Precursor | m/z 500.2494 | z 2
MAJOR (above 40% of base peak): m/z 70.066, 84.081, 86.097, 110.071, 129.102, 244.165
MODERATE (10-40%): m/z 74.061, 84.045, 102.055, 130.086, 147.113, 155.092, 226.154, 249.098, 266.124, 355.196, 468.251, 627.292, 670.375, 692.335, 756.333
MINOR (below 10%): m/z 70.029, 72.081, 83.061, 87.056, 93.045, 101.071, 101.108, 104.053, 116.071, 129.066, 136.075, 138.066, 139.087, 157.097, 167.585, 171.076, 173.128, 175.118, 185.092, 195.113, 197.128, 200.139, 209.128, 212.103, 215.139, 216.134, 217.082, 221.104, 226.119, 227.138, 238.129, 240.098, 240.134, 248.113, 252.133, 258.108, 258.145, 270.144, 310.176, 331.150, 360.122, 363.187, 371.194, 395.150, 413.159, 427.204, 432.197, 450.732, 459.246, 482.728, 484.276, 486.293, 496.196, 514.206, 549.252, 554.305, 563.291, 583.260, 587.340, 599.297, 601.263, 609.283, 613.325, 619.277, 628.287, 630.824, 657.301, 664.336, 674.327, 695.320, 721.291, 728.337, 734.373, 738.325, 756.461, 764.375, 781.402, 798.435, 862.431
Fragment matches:
147.113,y1
244.165,y2
486.293,y4
587.340,y5
734.373,y6
862.431,y7
266.124,b2
413.159,b3
514.206,b4
627.292,b5
756.333,b6
129.102,y1-H2O
130.086,y1-NH3
226.154,y2-H2O
227.138,y2-NH3
355.196,y3-H2O
670.375,y6-CH4SO
798.435,y7-CH4SO
248.113,b2-H2O
249.098,b2-NH3
395.150,b3-H2O
496.196,b4-H2O
563.291,b5-CH4SO
609.283,b5-H2O
692.335,b6-CH4SO
738.325,b6-H2O
238.129,a2
599.297,a5
728.337,a6
468.251,p-CH4SO^2
197.128,TL-H2O internal
215.139,TL internal
70.066,imm(P)
74.061,imm(T)
84.045,imm(E-H2O)
84.081,imm(K-NH3)
86.097,imm(L/I)
101.071,imm(Q)
101.108,imm(K)
102.055,imm(E)
104.053,imm(M)
110.071,imm(H)
ID: HQM[Oxidation]TLEPK - high, 99%
Mods: oxidation on M3
Chemical formula: C42H70N12O14S
Precursor mass error: -1.3 ppm
Matched intensity: 83%
Bonds covered: 7 of 7
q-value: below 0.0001
Protein's organism: Mytilus edulis
Neutral mass: 998.484 Da
Order not shown by the fragments: none

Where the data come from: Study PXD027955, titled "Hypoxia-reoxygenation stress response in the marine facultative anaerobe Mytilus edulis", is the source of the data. The sample originates from Mytilus edulis. Conditions of this sample: material: digestive gland mitochondria; extract: phosphoprotein enrichment; treatment: hypoxia-reoxygenation (10 min anoxia, 15 min reoxygenation). The digesting enzyme was trypsin. The experiment used Q Exactive as its mass spectrometer.